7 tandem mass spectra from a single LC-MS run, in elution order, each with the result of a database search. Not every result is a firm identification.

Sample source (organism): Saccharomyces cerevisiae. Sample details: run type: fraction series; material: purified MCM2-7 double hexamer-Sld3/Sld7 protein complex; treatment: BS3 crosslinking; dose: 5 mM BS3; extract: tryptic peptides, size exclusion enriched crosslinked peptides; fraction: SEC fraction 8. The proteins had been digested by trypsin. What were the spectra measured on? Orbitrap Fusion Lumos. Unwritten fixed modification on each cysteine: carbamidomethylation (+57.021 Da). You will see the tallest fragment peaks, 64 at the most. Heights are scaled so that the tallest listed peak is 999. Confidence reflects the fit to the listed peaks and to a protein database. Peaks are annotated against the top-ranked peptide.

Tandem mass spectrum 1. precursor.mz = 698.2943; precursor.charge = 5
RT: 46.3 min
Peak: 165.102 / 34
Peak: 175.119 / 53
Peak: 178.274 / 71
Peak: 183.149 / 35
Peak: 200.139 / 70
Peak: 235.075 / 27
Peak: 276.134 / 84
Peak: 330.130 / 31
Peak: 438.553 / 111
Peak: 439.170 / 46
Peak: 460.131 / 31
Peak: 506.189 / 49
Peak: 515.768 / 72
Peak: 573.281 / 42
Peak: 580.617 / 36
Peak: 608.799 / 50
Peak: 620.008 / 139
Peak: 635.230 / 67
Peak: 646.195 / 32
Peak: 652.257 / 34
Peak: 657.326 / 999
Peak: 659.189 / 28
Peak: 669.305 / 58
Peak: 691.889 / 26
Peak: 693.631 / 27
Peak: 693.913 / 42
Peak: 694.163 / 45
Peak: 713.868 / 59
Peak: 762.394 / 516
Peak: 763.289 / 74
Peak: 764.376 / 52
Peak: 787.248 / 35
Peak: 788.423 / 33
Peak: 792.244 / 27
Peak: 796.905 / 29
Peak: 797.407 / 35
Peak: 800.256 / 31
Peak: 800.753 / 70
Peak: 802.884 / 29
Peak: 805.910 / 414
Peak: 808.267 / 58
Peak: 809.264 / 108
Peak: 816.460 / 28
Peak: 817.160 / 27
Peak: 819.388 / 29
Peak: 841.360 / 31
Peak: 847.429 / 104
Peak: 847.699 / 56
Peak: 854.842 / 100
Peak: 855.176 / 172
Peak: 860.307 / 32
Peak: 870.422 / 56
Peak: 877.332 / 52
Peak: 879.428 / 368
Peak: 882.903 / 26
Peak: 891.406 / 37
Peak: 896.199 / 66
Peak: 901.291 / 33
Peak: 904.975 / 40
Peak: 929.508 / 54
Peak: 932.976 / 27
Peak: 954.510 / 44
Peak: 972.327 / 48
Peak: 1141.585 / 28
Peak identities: y1 (175.119); int M[+15.9949]S (235.075); b2 (276.134); int EEA (330.130); y11 3+ (438.553); int DDND (460.131); b4 (506.189); y8 2+ (515.768); y9 2+ (573.281); y10 2+ (608.799); b5 (635.230); y11 2+ (657.326); y12 2+ (713.868); y13 2+ (762.394); b6 (763.289); y14-H2O 2+ (796.905); y14-H2O 2+ iso1 (797.407); y14 2+ (805.910); y15-CH4SO 2+ (847.429); b7-NH3 (860.307); y15-H2O 2+ (870.422); b7 (877.332); y15 2+ (879.428)
Peptide matches:
#1 FQDDEQNAGEDDNDIM[+15.9949]SPLPADEEAELQRR, carrying an aluminium ion in place of three protons (+23.958 Da) at an undetermined site [0.40]

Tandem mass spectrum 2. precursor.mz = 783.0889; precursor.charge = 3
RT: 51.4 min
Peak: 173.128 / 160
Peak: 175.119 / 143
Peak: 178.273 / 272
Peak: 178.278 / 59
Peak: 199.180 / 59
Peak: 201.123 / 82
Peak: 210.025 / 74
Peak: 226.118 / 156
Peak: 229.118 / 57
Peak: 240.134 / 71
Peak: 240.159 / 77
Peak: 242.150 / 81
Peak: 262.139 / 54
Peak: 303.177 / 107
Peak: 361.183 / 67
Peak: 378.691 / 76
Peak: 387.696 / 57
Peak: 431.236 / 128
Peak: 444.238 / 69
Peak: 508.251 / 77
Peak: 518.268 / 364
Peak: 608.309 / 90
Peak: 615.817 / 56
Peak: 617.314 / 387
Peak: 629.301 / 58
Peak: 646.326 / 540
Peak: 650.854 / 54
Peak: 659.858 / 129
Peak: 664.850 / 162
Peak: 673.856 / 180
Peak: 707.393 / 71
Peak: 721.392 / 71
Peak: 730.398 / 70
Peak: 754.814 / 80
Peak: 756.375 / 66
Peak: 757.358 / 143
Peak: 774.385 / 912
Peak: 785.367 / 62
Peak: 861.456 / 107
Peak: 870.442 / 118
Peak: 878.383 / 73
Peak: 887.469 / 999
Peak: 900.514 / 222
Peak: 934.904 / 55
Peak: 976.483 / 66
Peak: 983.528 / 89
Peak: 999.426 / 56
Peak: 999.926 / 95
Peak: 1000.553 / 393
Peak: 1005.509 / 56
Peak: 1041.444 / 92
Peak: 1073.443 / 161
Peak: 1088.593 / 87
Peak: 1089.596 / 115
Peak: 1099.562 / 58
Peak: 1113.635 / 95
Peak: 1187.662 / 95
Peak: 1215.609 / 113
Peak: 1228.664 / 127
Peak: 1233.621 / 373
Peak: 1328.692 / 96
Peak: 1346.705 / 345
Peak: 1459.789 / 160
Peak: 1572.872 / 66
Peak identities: int SI-CO (173.128); y1 (175.119); int SI (201.123); int ID (229.118); int IQ (242.150); y2 (303.177); y6-H2O 2+ (378.691); y6 2+ (387.696); y3 (431.236); y7 2+ (444.238); y4 (518.268); y5-NH3 (629.301); y5 (646.326); y6-H2O (756.375); y6-NH3 (757.358); y6 (774.385); y7-NH3 (870.442); y7 (887.469); y8-NH3 (983.528); y8 (1000.553); y9 (1113.635); y10 (1228.664)
Peptide matches:
#1 TRASVSKEGSIDIIIQQSQQR via the M+3 peak [0.90]

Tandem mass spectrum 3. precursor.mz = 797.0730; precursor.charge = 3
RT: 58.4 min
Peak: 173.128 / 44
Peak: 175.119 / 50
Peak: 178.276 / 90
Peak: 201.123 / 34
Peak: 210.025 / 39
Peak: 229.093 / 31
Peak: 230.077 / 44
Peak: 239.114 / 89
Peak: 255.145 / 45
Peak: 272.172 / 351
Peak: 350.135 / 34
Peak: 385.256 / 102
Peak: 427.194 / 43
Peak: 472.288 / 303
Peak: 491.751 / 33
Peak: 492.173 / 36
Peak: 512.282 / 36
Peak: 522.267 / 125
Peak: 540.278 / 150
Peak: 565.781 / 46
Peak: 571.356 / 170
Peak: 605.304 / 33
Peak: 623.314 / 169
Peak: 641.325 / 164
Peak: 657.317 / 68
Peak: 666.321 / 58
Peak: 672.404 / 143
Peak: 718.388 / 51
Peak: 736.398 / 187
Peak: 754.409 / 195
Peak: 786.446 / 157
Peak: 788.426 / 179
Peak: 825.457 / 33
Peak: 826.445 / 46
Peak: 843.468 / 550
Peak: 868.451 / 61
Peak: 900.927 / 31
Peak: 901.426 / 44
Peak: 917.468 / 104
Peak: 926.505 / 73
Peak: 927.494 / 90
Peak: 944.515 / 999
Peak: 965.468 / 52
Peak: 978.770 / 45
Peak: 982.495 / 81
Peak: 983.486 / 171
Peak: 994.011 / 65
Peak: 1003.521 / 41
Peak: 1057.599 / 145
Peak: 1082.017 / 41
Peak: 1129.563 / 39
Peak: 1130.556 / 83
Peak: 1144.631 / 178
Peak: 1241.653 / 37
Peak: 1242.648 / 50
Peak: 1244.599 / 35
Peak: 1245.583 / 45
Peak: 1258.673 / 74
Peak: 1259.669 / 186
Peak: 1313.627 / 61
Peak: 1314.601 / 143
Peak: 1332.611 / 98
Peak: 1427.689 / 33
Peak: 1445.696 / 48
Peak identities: int SI-CO (173.128); y1 (175.119); int SI (201.123); int NN[+0.9840] (230.077); b2 (239.114); y2-NH3 (255.145); y2 (272.172); int FN[+0.9840]S (350.135); y3 (385.256); b4 (427.194); y4 (472.288); int NN[+0.9840]FN[+0.9840] (492.173); a5 (512.282); b5-H2O (522.267); b5 (540.278); b10 2+ (565.781); y5 (571.356); b6-H2O (623.314); b6 (641.325); y6 (672.404); b7-H2O (736.398); b7 (754.409); y7 (786.446); y8-H2O (825.457); y8-NH3 (826.445); y8 (843.468); b8 (868.451); b17-H2O 2+ (900.927); b17-H2O 2+ iso1 (901.426); y9-H2O (926.505); y9-NH3 (927.494); y9 (944.515); b9-H2O (965.468); b9 (983.486); y10 (1057.599); b10 (1130.556); y11 (1144.631); y12-H2O (1241.653); y12-H2O iso1 (1242.648); b11 (1245.583); y12 (1259.669); b12-H2O (1314.601); b12 (1332.611); b13-H2O (1427.689); b13 (1445.696)
Peptide matches:
#1 HTTSITINN[+0.9840]FN[+0.9840]SITGNTVSLPR [0.50]

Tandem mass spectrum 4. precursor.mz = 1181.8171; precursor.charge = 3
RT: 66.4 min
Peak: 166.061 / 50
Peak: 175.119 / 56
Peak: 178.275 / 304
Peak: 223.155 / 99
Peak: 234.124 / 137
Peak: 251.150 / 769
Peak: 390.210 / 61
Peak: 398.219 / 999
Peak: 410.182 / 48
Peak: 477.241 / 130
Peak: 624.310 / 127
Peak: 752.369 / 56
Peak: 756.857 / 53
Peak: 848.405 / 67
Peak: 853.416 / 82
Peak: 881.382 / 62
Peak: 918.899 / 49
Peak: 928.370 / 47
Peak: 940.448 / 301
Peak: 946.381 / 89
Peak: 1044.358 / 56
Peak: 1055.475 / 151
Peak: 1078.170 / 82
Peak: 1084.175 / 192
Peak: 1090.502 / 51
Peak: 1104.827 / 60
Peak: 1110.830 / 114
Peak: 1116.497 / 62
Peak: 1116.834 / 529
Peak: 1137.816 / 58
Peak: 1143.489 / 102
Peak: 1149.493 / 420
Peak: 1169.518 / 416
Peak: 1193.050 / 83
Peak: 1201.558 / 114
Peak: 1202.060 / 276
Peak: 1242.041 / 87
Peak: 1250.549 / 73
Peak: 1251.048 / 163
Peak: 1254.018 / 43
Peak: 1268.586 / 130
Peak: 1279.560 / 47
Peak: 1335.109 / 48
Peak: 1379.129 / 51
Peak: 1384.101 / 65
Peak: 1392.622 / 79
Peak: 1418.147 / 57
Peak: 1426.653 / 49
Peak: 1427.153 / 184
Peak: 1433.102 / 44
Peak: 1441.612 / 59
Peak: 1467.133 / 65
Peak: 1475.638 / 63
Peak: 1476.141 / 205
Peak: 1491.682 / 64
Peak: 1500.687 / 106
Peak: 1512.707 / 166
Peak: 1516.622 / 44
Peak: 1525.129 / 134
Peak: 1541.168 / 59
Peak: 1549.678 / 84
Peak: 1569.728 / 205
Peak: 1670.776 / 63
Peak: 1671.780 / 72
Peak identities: y1 (175.119); a2 (223.155); b2 (251.150); y3 (390.210); b3 (398.219); y4 (477.241); y5 (624.310); y6 (752.369); y13 2+ (756.857); y7 (853.416); y8 (940.448); b8-H3PO4 (946.381); b8 (1044.358); y9 (1055.475); y10 (1169.518); y22-H3PO4 2+ (1201.558); y22-H3PO4 2+ iso1 (1202.060); y22-NH3 2+ (1242.041); y22 2+ (1250.549); y22 2+ iso1 (1251.048); y11 (1268.586); b11-H3PO4 (1279.560); y13 (1512.707); y14 (1569.728); y15 (1670.776); y15 iso1 (1671.780)
Peptide matches:
#1 LHFPS[+79.9663]S[+79.9663]SQPHVS[+79.9663]NSQTGPFVNDSTQFSSQR [0.35]
#2 LHFPS[+79.9663]SS[+79.9663]QPHVS[+79.9663]NSQTGPFVNDSTQFSSQR [0.20]
#3 LHFPSS[+79.9663]S[+79.9663]QPHVS[+79.9663]NSQTGPFVNDSTQFSSQR [0.15]
#4 LHFPS[+79.9663]S[+79.9663]SQPHVSNS[+79.9663]QTGPFVNDSTQFSSQR [0.15]
The site of the modification is ambiguous.

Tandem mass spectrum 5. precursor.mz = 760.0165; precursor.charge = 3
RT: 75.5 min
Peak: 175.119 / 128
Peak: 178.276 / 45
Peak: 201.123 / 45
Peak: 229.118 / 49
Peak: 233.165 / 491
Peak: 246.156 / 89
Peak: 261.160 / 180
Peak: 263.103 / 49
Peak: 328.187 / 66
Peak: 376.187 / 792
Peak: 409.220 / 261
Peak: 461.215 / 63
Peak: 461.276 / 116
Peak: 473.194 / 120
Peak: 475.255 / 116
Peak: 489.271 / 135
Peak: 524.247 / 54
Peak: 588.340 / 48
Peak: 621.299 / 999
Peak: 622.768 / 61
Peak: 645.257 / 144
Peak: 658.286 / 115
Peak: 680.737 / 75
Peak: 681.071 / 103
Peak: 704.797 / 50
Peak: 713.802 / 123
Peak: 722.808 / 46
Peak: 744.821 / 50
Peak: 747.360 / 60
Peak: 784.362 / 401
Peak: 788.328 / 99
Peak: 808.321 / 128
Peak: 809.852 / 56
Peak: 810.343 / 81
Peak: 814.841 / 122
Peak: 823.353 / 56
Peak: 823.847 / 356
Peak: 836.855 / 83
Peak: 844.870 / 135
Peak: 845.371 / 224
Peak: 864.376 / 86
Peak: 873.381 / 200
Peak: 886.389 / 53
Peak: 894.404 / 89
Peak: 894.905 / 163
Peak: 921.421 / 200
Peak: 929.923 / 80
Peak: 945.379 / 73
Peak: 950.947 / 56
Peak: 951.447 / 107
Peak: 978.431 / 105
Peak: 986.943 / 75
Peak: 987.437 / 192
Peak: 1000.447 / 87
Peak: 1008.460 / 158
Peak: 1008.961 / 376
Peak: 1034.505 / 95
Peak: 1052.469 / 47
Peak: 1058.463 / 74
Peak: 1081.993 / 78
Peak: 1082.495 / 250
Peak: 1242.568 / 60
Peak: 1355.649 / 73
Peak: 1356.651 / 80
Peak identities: y1 (175.119); int DL-CO (201.123); int DL (229.118); a2 (233.165); y2 (246.156); b2 (261.160); int FD (263.103); int DLV (328.187); b3 (376.187); y3 (409.220); y7 2+ (461.215); a4 (461.276); int FDLV (475.255); b4 (489.271); y4 (524.247); b5 (588.340); y5 (621.299); y12 2+ (744.821); y6 (784.362); y13 2+ (810.343); y14-H2O 2+ (836.855); y15-H2O 2+ (886.389); y7 (921.421); y17-H2O 2+ (1000.447); y8 (1034.505); b18 2+ (1052.469)
Peptide matches:
#1 IFDLVAMEATELHYPDYAR and an aluminium ion in place of three protons (+23.958 Da), position not fixed by the fragments [0.90]

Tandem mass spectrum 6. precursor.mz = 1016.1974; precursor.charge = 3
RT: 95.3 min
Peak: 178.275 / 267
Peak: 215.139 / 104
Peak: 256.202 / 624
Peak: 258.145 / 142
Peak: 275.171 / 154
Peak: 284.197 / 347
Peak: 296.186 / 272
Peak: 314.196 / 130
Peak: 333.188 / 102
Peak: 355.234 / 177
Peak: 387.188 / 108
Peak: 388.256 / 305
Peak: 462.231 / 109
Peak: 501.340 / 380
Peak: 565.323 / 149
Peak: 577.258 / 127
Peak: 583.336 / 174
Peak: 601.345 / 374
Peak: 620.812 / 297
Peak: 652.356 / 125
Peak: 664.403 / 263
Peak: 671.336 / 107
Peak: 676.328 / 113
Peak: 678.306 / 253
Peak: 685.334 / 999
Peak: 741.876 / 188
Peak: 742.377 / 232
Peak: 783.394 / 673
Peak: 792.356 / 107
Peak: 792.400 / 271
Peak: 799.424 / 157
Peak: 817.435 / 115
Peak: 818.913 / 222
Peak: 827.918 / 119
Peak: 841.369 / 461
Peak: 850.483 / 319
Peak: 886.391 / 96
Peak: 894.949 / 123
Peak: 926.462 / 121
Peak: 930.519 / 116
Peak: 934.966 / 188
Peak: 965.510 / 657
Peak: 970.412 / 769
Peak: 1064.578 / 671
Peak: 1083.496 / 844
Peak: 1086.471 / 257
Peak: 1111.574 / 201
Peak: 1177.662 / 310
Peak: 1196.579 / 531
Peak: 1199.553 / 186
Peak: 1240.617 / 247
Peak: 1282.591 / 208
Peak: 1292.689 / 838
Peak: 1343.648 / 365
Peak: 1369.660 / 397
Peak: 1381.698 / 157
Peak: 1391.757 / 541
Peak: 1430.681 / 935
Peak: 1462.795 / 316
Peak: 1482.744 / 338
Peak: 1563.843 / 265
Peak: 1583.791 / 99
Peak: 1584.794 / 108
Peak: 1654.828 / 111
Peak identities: int LT (215.139); a2 (256.202); y2-NH3 (258.145); y2 (275.171); b2 (284.197); b3 (355.234); int TAVD (387.188); y3 (388.256); y4 (501.340); b11 2+ (620.812); y5 (664.403); b12-H2O 2+ (676.328); b12 2+ (685.334); b13 2+ (741.876); b13 2+ iso1 (742.377); b14-H2O 2+ (783.394); b14 2+ (792.400); b15-H2O 2+ (818.913); b15 2+ (827.918); y6 (850.483); b17 2+ (934.966); y7 (965.510); y8 (1064.578); b10 (1111.574); y9 (1177.662); b11 (1240.617); y10 (1292.689); b12 (1369.660); y24 2+ (1381.698); y11 (1391.757); y12 (1462.795); b13 (1482.744); y13 (1563.843); b14 (1583.791); b14 iso1 (1584.794); b15 (1654.828)
Peptide matches:
#1 K[+42.0106]IAEVDREGAEELTAVDIVDWYLLQK via the M+1 peak [0.70]
#2 [+42.0106]-KIAEVDREGAEELTAVDIVDWYLLQK via the M+1 peak [0.30]
The site of the modification is ambiguous.

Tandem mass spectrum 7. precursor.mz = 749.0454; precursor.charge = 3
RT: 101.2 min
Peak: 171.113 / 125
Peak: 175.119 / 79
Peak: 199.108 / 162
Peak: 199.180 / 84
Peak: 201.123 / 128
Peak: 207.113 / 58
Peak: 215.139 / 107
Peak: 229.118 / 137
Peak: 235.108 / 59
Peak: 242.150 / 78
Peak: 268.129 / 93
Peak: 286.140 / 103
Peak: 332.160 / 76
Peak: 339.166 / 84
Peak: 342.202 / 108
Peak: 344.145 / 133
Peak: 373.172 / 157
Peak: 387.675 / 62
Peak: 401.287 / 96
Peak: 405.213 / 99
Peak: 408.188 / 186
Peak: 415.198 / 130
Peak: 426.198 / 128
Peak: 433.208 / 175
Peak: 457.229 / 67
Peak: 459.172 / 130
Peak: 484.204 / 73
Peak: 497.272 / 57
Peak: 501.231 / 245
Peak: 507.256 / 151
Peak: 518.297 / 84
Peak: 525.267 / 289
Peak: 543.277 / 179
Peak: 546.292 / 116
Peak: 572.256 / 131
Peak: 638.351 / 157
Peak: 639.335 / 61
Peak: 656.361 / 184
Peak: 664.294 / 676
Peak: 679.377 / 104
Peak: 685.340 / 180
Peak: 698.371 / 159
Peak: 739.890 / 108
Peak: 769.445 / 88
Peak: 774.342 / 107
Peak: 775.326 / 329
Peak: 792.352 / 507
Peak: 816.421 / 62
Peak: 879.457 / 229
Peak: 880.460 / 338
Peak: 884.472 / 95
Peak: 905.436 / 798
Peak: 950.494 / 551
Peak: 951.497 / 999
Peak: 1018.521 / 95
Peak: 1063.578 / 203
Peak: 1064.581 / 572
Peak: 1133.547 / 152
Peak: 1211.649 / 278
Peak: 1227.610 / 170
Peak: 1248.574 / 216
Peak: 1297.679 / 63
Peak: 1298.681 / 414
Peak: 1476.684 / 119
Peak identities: int ID-CO (201.123); a2 (215.139); int ID (229.118); int LQ (242.150); b3-H2O (339.166); int IID (342.202); int DLD (344.145); y3 (373.172); y6-H2O 2+ (387.675); int LQY (405.213); b4-H2O (426.198); int IDLD (457.229); int DLDD (459.172); y4-NH3 (484.204); y4 (501.231); int ILQY (518.297); b5-H2O (525.267); b5 (543.277); b6-H2O (638.351); b6-NH3 (639.335); b6 (656.361); y5 (664.294); b7 (769.445); y6-H2O (774.342); y6-NH3 (775.326); y6 (792.352); b8 (884.472); y7 (905.436); y8 (1018.521); y9 (1133.547); b11 (1227.610); y10 (1248.574); y12 (1476.684)
Peptide matches:
#1 ELNSVIIDLDDILQYQN[-17.0265]EK [0.70]